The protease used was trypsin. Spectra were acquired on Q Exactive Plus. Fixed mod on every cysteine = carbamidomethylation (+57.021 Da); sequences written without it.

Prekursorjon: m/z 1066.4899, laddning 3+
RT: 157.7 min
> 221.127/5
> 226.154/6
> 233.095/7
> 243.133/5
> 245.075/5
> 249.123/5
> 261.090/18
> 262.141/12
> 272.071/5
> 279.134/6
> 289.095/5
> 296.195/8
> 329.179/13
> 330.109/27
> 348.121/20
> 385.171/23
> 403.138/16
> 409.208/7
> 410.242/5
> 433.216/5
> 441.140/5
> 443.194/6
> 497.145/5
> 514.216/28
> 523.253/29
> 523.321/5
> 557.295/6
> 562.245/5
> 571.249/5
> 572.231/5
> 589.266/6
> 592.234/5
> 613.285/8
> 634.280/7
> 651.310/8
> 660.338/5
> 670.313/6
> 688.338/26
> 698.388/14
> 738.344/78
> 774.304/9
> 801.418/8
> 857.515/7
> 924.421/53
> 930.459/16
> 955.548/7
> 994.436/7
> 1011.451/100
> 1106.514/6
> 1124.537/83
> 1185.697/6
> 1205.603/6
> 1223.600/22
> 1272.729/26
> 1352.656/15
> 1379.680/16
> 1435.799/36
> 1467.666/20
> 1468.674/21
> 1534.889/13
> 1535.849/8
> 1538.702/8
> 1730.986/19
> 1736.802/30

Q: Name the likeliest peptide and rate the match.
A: MESIQVLEECQNPTADEVLSWSQNFDK
Confidence: 0.99

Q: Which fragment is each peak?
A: y8 1011.451, y9 1124.537, y6 738.344, y7 924.421, y15 1736.802, y4 523.253, internal PTADE 514.216, b3-H2O 330.109, b6 688.338, internal PTAD 385.171, y10 1223.600, y12 isotope 1468.674, y12 1467.666, b3 348.121, b2 261.090, b8 930.459, internal CQN 403.138, y11 1352.656, internal SIQ 329.179, y2 262.141, b7 801.418, internal PTADEV 613.285, y13 1538.702, y5 651.310, a2 233.095, y3 409.208, y5-NH3 634.280, y8-NH3 994.436, b4-H2O 443.194, b5 589.266, b6-H2O 670.313, y9-H2O 1106.514, y10-H2O 1205.603, internal LE 243.133, internal DE 245.075, a6 660.338, b5-NH3 572.231, b5-H2O 571.249, internal CQ 289.095